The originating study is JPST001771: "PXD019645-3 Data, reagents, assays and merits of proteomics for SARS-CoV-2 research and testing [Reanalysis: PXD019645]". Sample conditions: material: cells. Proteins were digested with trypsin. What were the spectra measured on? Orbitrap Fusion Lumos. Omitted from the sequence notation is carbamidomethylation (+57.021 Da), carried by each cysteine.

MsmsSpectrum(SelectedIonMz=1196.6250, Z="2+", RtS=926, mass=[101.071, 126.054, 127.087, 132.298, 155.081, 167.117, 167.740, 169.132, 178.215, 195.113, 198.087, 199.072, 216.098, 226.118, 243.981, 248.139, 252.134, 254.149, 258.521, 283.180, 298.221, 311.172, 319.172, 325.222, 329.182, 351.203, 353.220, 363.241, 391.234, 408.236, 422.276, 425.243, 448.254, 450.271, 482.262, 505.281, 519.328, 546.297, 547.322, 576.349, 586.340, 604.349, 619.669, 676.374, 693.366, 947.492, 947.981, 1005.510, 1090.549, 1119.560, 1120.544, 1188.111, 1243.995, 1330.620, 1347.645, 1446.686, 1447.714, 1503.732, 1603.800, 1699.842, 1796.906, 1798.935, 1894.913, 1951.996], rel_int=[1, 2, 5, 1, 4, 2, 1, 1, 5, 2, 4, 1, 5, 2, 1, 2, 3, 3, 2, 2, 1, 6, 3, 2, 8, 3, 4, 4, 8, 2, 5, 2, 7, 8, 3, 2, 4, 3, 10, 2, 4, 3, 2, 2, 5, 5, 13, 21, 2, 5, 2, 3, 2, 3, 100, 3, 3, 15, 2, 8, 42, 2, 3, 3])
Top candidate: QSLLGPPPVGVPMNPSQFNLSGR
Chance of being right: 0.99
Modified residues: none
Molecular formula: C106H170N30O31S
Mass error: -0.6 ppm
Bond coverage: 12 of 22
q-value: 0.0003
Observed mass: 2391.235 Da
Order not fixed by the main ion series: Q1-S2, L4-G5, P8-V9, G10-V11, P12-M13, P15-Q17, N19-L20, S21-R23
Fragment assignments: a1+ (101.071); internal GP-CO (127.087); internal GP (155.081); internal PP-CO (167.117); internal PP (195.113); b2-H2O+ (198.087); b2-NH3+ (199.072); b2+ (216.098); internal GPP (252.134); internal PVG (254.149); b3-H2O+ (311.172); y3+ (319.172); b3+ (329.182); internal PPVG (351.203); internal PVGV (353.220); internal PPPV (391.234); b4-NH3+ (425.243); internal PPPVG (448.254); internal PPVGV (450.271); b5-NH3+ (482.262); y5+ (546.297); internal PPPVGV (547.322); b7-NH3+ (676.374); y6+ (693.366); y18++ (947.492); y9+ (1005.510); y10+ (1119.560); p-NH3++ (1188.111); y12-NH3+ (1330.620); y12+ (1347.645); y14+ (1503.732); y16+ (1699.842); y17+ (1796.906)